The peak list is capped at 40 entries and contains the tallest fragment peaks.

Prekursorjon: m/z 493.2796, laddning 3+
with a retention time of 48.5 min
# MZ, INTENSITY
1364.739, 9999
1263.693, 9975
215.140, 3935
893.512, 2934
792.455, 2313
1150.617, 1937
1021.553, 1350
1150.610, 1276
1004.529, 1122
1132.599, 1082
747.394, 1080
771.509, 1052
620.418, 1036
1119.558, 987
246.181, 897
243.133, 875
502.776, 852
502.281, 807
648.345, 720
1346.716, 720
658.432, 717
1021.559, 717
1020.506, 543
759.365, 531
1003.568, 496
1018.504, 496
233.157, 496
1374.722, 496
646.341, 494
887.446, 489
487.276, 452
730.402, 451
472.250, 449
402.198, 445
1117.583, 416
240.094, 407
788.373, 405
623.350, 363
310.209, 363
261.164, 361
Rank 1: ITLEQTGDKFVVK
Estimated probability: 99%
Modifications: none
Calculated monoisotopic mass: 1476.8188 Da
Precursor error: -1.2 ppm
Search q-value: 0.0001
Species: Oncorhynchus mykiss
Order taken from the database: G7-D8, K9-V11, V12-K13
Explained peaks: y2 (246.181) | y5 (620.418) | y7 (792.455) | y8 (893.512) | y9 (1021.559) | y10 (1150.610) | y11 (1263.693) | y12 (1364.739) | b2 (215.140) | y9-H2O (1003.568) | y9-NH3 (1004.529) | y9-H2O²⁺ (502.281) | y9-NH3²⁺ (502.776) | y10-H2O (1132.599) | y11-H2O²⁺ (623.350) | y12-H2O (1346.716) | b3-H2O (310.209) | precursor-H2O³⁺ (487.276) | LE internal (243.133) | TGDK internal (402.198)

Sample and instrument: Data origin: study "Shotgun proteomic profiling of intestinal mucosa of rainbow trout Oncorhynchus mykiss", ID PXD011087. Sample organism: Oncorhynchus mykiss. The sample was digested using trypsin. Spectra from TripleTOF 5600.